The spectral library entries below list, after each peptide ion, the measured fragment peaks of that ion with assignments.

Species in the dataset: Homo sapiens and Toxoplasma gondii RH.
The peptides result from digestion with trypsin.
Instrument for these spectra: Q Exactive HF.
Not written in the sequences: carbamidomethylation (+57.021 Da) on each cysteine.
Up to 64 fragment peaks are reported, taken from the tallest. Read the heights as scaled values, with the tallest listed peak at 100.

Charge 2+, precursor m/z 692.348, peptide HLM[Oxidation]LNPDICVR
110.072 (I=3.4) imm H
129.103 (I=3.6)
136.076 (I=4.6)
147.113 (I=2.5)
175.120 (I=3.4) y1
200.140 (I=2.8)
223.156 (I=7.8) a2
226.119 (I=3.2)
228.135 (I=3.1)
234.146 (I=8.2)
244.130 (I=4.3)
251.151 (I=8.8) b2
299.172 (I=2.8)
302.135 (I=4.8)
316.177 (I=5.1)
325.188 (I=4.2) internal-LNP
349.173 (I=12.7)
360.126 (I=2.5)
380.176 (I=3.2) b3-H2O
430.233 (I=2.6)
448.241 (I=7.3)
458.225 (I=3.3)
510.177 (I=2.7)
517.260 (I=3.4)
526.762 (I=3.1)
528.191 (I=4.1)
530.266 (I=3.0)
535.273 (I=18.5)
547.304 (I=20.2) y4
556.188 (I=2.6)
569.262 (I=2.6)
578.797 (I=4.9)
625.319 (I=7.1) b5
651.344 (I=3.3)
656.328 (I=4.0)
660.352 (I=12.4) p-CH4SO++
661.373 (I=4.9)
668.330 (I=2.9)
673.357 (I=12.9)
675.343 (I=5.8)
683.342 (I=2.6) p-H2O++
732.387 (I=2.6)
741.362 (I=4.1)
759.386 (I=34.8) y6
773.393 (I=4.8) b7-CH4SO
776.272 (I=3.3)
781.356 (I=2.9)
796.399 (I=5.6)
814.430 (I=3.5)
823.416 (I=4.5)
856.410 (I=7.1) y7-NH3
873.429 (I=24.2) y7
888.478 (I=10.0)
924.448 (I=5.3)
929.401 (I=4.2)
952.492 (I=5.2)
986.513 (I=38.7) y8
1019.513 (I=11.6)
1042.538 (I=7.3)
1069.551 (I=100.0) y9-CH4SO
1090.565 (I=8.7)
1133.549 (I=18.1) y9
1154.562 (I=12.9)
1182.633 (I=31.5) y10-CH4SO
Posterior probability: 0.99

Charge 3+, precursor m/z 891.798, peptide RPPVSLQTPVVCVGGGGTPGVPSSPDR
120.082 (I=1.9)
129.103 (I=2.1)
136.076 (I=1.7)
175.119 (I=4.4) y1
197.129 (I=1.4) internal-PV
211.145 (I=1.6)
232.121 (I=2.7)
272.171 (I=1.8)
286.141 (I=1.4)
293.113 (I=1.3)
322.188 (I=2.8)
381.214 (I=1.7) b7-NH3++
387.200 (I=1.3) y3
410.160 (I=1.3)
431.249 (I=1.8) b8-H2O++
438.199 (I=1.4)
440.257 (I=2.6) b8++
456.732 (I=1.9)
466.779 (I=1.7)
472.253 (I=1.7)
479.777 (I=2.0) b9-H2O++
488.781 (I=5.2) b9++
525.264 (I=3.4) internal-PGVPSS
532.262 (I=2.0)
538.819 (I=2.0)
544.276 (I=2.8)
555.249 (I=2.0)
562.274 (I=3.2)
579.363 (I=4.6)
624.302 (I=3.3)
630.359 (I=3.5)
638.288 (I=3.8)
641.293 (I=3.4) y6-NH3
658.315 (I=58.0) y6
689.322 (I=26.8)
720.342 (I=4.2)
745.910 (I=3.7) b14++
759.323 (I=6.4)
766.366 (I=4.9)
778.449 (I=11.4) b7
814.411 (I=5.5) y8
827.426 (I=25.9)
874.411 (I=13.0)
879.508 (I=31.5) b8
881.461 (I=100.0)
905.402 (I=8.0)
911.464 (I=76.8) y9
957.450 (I=10.3)
996.490 (I=7.4)
1046.515 (I=21.0)
1064.503 (I=19.3)
1069.517 (I=16.6) y11
1075.618 (I=31.3) b10
1094.526 (I=16.4)
1100.620 (I=8.8)
1126.544 (I=12.7) y12
1146.687 (I=9.6)
1165.556 (I=8.6) y13-H2O
1174.694 (I=54.1) b11
1182.598 (I=26.8)
1205.552 (I=23.3)
1222.560 (I=22.3) y14-H2O
1240.592 (I=68.1) y14
1339.650 (I=15.8) y15
Posterior probability: 0.99

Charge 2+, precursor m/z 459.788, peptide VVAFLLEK
110.072 (I=3.9)
120.081 (I=11.4) imm F
129.103 (I=5.7) y1-H2O
130.087 (I=2.8) y1-NH3
136.076 (I=5.6)
143.118 (I=2.3)
147.113 (I=5.7) y1
159.092 (I=2.2)
171.150 (I=13.7) a2
173.129 (I=2.2)
175.119 (I=7.9)
181.097 (I=2.2)
191.118 (I=2.7)
199.146 (I=5.1) b2
199.181 (I=16.0)
215.140 (I=2.0)
219.113 (I=8.1)
225.043 (I=2.5)
227.176 (I=10.2)
233.165 (I=2.7)
240.135 (I=2.7)
244.166 (I=4.8)
258.143 (I=8.3) y2-H2O
261.160 (I=3.5)
272.176 (I=2.1)
276.167 (I=37.8)
288.203 (I=2.1)
299.062 (I=2.3)
305.183 (I=2.1)
318.181 (I=3.2) internal-VAF
330.145 (I=2.8)
332.198 (I=23.3) internal-AFL
389.241 (I=15.1) y3
391.194 (I=6.7)
395.138 (I=2.0)
404.250 (I=2.3)
415.198 (I=2.4)
431.262 (I=2.3)
445.279 (I=4.5) internal-AFLL
480.285 (I=2.3)
490.256 (I=2.4)
502.326 (I=9.6) y4
514.276 (I=2.1)
517.335 (I=3.8)
522.320 (I=3.1)
532.294 (I=2.9)
537.275 (I=3.7)
560.338 (I=3.1)
574.336 (I=2.7)
577.273 (I=31.5)
614.395 (I=3.8)
622.575 (I=2.5)
638.332 (I=4.0)
649.394 (I=13.8) y5
666.347 (I=6.8)
679.365 (I=3.6)
685.477 (I=4.9)
690.358 (I=100.0)
720.430 (I=62.9) y6
725.477 (I=3.2)
775.385 (I=3.9)
803.444 (I=46.9)
819.500 (I=17.6) y7
835.449 (I=4.8)
Posterior probability: 0.98